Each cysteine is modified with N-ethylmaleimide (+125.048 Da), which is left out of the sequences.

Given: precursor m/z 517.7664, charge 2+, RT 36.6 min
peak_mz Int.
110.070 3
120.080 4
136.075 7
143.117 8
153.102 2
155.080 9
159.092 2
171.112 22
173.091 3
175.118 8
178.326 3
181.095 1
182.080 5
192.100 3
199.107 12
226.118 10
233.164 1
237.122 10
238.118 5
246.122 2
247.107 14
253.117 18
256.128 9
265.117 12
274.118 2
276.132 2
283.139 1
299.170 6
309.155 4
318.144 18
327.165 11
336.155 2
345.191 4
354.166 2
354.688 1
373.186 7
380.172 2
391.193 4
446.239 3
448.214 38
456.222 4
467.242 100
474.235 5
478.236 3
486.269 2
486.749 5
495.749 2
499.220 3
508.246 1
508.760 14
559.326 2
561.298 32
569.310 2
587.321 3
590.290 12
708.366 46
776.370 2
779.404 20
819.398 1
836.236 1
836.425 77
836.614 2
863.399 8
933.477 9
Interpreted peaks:
mz,ion
175.118,y1+
391.193,y3+
448.214,y4+
561.298,y5+
708.366,y6+
354.688,y6++
779.404,y7+
836.425,y8+
933.477,y9+
467.242,y9++
199.107,b2+
256.128,b3+
327.165,b4+
474.235,b5+
587.321,b6+
373.186,y3-H2O+
819.398,y8-NH3+
181.095,b2-H2O+
238.118,b3-H2O+
309.155,b4-H2O+
456.222,b5-H2O+
569.310,b6-H2O+
171.112,a2+
299.170,a4+
446.239,a5+
559.326,a6+
508.760,parent-H2O++
155.080,internal PG
226.118,internal PGA
276.132,internal GAF
486.269,internal PGAFI
120.080,immonium F
Leading candidate: TPGAFIGSER 0.99
Intensity explained: 75%
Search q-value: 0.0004
Precursor neutral mass: 1033.518 Da

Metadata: Species in the dataset: Yarrowia lipolytica and Rhodotorula toruloides. Conditions of this sample: strain: IFO0880; material: cells; method: label-free data-dependent acquisition, Orbitrap Fusion Lumos. The sample was digested using trypsin. The spectra were recorded with HCD fragmentation.